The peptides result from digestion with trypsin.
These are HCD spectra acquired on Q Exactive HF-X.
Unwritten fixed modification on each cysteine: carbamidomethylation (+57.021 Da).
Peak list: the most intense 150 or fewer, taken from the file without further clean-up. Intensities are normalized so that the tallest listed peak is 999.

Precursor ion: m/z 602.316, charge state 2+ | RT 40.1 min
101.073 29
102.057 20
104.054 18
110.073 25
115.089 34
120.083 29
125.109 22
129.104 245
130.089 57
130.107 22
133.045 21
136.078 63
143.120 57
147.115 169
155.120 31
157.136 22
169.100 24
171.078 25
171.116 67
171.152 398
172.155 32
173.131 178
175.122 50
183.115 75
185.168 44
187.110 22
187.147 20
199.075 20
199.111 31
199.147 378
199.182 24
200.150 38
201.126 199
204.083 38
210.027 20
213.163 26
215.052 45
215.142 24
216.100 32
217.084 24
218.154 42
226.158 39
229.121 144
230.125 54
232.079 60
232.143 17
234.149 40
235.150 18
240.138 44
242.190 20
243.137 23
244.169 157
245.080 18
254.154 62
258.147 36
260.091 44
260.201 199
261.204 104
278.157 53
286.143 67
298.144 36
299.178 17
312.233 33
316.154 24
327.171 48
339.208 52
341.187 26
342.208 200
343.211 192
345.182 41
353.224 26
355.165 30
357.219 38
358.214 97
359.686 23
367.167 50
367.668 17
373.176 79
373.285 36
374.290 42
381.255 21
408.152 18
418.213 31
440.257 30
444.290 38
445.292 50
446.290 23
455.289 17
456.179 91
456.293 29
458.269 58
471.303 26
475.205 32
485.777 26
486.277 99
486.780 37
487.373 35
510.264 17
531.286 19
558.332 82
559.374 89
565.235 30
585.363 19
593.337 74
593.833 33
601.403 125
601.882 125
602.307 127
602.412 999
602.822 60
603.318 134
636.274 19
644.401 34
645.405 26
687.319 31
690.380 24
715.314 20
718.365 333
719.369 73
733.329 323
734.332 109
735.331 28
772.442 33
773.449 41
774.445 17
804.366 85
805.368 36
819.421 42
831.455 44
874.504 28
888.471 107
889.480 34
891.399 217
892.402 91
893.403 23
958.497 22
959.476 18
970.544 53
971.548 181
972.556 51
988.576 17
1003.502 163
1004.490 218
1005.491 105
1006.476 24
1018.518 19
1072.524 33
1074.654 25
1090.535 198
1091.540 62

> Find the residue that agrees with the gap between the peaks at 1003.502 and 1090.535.
For a gap of 87.033, the match is serine (S), with residue mass 87.032.

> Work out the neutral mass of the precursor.
1202.617 Da, which is the difference m/z − 1.00728 multiplied by 2.

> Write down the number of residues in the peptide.
The peptide is 11 residues long.

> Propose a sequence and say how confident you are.
1. LSN(deam)GICSLNPK [high]

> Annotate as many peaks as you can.
718.365: y6
733.329: b7
129.104: y1-H2O
201.126: b2
1090.535: y10
173.131: a2
147.115: y1
1003.502: y9
244.169: y2
734.332: b7 isotope
888.471: y8
358.214: y3
558.332: y5
373.176: b4
183.115: b2-H2O
719.369: y6 isotope
286.143: N(deam)GI internal
1091.540: y10 isotope
130.089: y1-NH3
260.091: SN(deam)G internal
831.455: y7
345.182: a4
226.158: y2-H2O
298.144: b3-H2O
889.480: y8 isotope
1072.524: y10-H2O
475.205: CSLN internal
355.165: b4-H2O
735.331: b7 2nd isotope
471.303: y4
341.187: y3-NH3
316.154: b3
359.686: y6++
130.107: y1-H2O isotope
133.045: imm C(cam)
715.314: b7-H2O

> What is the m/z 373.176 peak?
m/z 373.176 corresponds to b4, i.e. the first 4 residues (LSNG), charge 1+.